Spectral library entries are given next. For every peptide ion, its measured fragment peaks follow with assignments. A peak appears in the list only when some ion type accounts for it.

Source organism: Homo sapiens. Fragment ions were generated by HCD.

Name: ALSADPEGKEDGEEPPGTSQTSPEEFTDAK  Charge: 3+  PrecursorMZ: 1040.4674
129.102	89	y1-H2O
147.113	109	y1
157.134	255	a2
159.076	59	int(SA)
185.128	254	b2
218.150	226	y2
227.102	154	int(PE)
252.134	55	int(PPG)
254.150	100	b3-H2O
256.129	55	int(PGT)
272.161	125	b3
274.104	271	int(SAD)
284.124	99	int(ADP)
325.188	123	b4-H2O
333.177	117	y3
353.182	104	int(PPGT)
356.145	94	int(EEP)
412.219	168	int(PEGK)
434.224	161	y4
440.214	121	b5-H2O
458.223	154	b5
568.272	104	int(PPGTSQ)
581.294	140	y5
656.289	112	int(PEGKED)
684.321	60	b7
710.333	87	y6
719.289	53	int(PEEFTD)
797.866	141	y15^2
837.386	137	y16-H2O^2
846.391	999	y16^2
936.431	522	y8
998.486	61	b10
1023.463	289	y9
1124.511	242	y10
1299.567	97	b13
1339.599	170	y12
1410.602	65	b14-H2O
1428.611	350	b14
1440.654	52	y13
1497.672	68	y14
1576.720	54	y15-H2O
1594.717	181	y15
1691.778	151	y16
Estimated confidence: very high

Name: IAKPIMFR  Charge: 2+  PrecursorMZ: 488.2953
157.135	43	a2
175.121	32	y1
183.151	21	int(PI-CO)
185.130	27	b2
200.141	139	int(AK)
211.146	24	int(PI)
305.163	13	y2-NH3
322.190	11	y2
332.189	62	y5^2
342.187	17	int(PIM)
387.724	34	y6-NH3^2
396.237	114	y6^2
431.755	18	y7^2
436.205	17	y3-NH3
453.232	40	y3
566.317	47	y4
646.345	33	y5-NH3
663.370	999	y5
791.466	99	y6
862.504	65	y7
Estimated confidence: very high

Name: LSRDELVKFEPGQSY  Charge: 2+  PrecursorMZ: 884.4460
136.076	45	immonium Y
182.081	35	y1
186.087	42	int(GQ)
269.113	53	y2
283.140	216	int(PGQ)
357.224	44	b3
370.172	105	int(PGQS)
379.161	43	y3-H2O
472.252	73	b4
533.234	62	y5-H2O
534.217	83	y5-NH3
551.246	962	y5
601.292	91	b5
657.858	55	b11^2
677.360	29	b12-H2O^2
680.284	78	y6
686.374	31	b12^2
714.376	112	b6
741.880	55	b13-NH3^2
750.396	148	b13^2
784.904	58	b14-H2O^2
785.452	121	a7
793.911	113	b14^2
813.446	477	b7
827.362	30	y7
875.444	141	parent-H2O^2
875.941	188	parent-NH3^2
941.539	321	b8
955.450	197	y8
1054.523	44	y9
1070.600	102	b9-H2O
1088.609	203	b9
1189.660	169	a10
1200.624	48	b10-NH3
1217.654	999	b10
1296.645	47	y11
1371.735	55	b12
Estimated confidence: very high

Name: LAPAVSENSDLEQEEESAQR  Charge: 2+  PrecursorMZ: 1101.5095
141.102	12	int(AP-CO)
169.097	39	int(AP)
175.119	49	y1
268.165	59	int(PAV)
303.177	38	y2
353.218	48	b4
355.197	17	int(PAVS)
374.214	20	y3
424.290	11	a5
452.287	127	b5
461.247	98	y4
539.323	13	b6
590.289	66	y5
668.364	15	b7
719.334	49	y6
765.371	11	b8-NH3
782.401	32	b8
848.379	74	y7
869.438	15	b9
976.435	89	y8
984.462	37	b10
1000.446	54	y18-H2O^2
1000.948	103	y18-NH3^2
1009.453	999	y18^2
1092.508	99	parent-H2O^2
1093.003	223	parent-NH3^2
1097.543	40	b11
1105.473	88	y9
1218.554	42	y10
1226.585	36	b12
1333.596	30	y11
1334.608	44	y11 13C
1354.649	38	b13
1420.612	55	y12
1534.658	58	y13
1535.667	62	y13 13C
1663.707	35	y14
1741.771	15	b16
1750.740	138	y15
Estimated confidence: very high

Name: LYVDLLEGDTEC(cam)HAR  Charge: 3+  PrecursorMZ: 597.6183
136.076	999	immonium Y
175.119	198	y1
187.108	69	int(VD-CO)
199.180	140	int(LL-CO)
201.123	347	int(DL-CO)
215.102	167	int(VD)
215.139	127	int(LE-CO)
227.175	102	int(LL)
229.118	267	int(DL)
235.144	170	int(YV-CO)
243.134	124	int(LE)
246.156	116	y2
249.159	943	a2
263.138	52	int(YV)
277.154	391	b2
328.186	302	int(VDL)
342.203	119	int(DLL)
378.166	185	y6-H2O^2
383.215	127	y3
387.171	40	y6^2
415.183	35	int(LEGD)
441.269	51	int(VDLL)
444.685	36	y7^2
473.195	110	y8^2
491.250	63	b4
528.711	165	y9-H2O^2
537.717	130	y9^2
543.245	206	y4
594.259	78	y10^2
672.288	112	y5
757.849	48	y13^2
773.335	395	y6
888.360	106	y7
927.374	47	y8-H2O
928.361	50	y8-NH3
945.383	815	y8
1056.414	147	y9-H2O
1074.426	758	y9
1187.511	235	y10
1300.597	51	y11
1415.623	49	y12
Estimated confidence: very high

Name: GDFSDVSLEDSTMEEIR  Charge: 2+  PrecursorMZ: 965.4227
120.081	165	immonium F
175.119	231	y1
288.202	151	y2
320.123	105	b3
332.124	40	int(DFS-H2O)
350.135	51	int(DFS)
407.156	93	b4
417.246	165	y3
504.174	197	b5-H2O
522.184	196	b5
546.290	185	y4
593.258	54	a6
603.240	147	b6-H2O
621.250	657	b6
677.331	121	y5
708.285	178	b7
778.382	277	y6
803.353	128	b8-H2O
821.370	176	b8
865.412	266	y7
932.392	46	b9-H2O
950.405	141	b9
956.408	234	parent-H2O^2
980.438	447	y8
1065.421	32	b10
1109.477	586	y9
1222.554	271	y10
1309.596	999	y11
1408.661	155	y12
1523.694	111	y13
Estimated confidence: very high